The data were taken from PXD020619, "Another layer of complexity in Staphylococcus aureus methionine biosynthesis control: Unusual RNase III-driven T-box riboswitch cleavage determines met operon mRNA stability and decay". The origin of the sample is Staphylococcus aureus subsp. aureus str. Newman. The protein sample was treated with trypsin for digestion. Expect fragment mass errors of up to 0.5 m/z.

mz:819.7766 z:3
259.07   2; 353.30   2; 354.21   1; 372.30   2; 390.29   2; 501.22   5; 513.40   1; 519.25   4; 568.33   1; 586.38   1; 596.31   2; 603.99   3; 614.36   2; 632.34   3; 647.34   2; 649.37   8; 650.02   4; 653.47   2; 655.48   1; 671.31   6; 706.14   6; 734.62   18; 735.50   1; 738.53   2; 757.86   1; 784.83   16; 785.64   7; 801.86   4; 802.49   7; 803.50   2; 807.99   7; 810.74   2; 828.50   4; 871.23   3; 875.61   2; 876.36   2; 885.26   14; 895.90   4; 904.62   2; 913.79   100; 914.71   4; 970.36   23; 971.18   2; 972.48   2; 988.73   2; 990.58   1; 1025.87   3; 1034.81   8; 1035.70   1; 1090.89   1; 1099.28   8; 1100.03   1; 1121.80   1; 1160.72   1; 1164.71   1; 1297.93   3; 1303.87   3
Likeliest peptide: EMEEIGLSTGLPLVLHGGTGIPTK(+8.01)
Assignment confidence: secure, 99%
Error: +0.1 ppm; Matched intensity: 76%; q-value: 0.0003; Residues whose order the peaks leave open: E1-M2, P12-L15, H16-I21, P22-K24
Labelled peaks:
  913.79 y19^2
  970.36 y20^2
  734.62 y15^2
  784.83 y16^2
  885.26 y18^2
  649.37 y13^2
  1034.81 y21^2
  1099.28 y22^2
  802.49 b7
  671.31 b6-H2O
  706.14 y14^2
  501.22 b4-H2O
  828.50 y17^2
  519.25 b4
  632.34 b5
  1297.93 y13
  1025.87 y21-H2O^2
  875.61 y9
  353.30 y3
  372.30 b3-H2O
  803.50 b7 iso1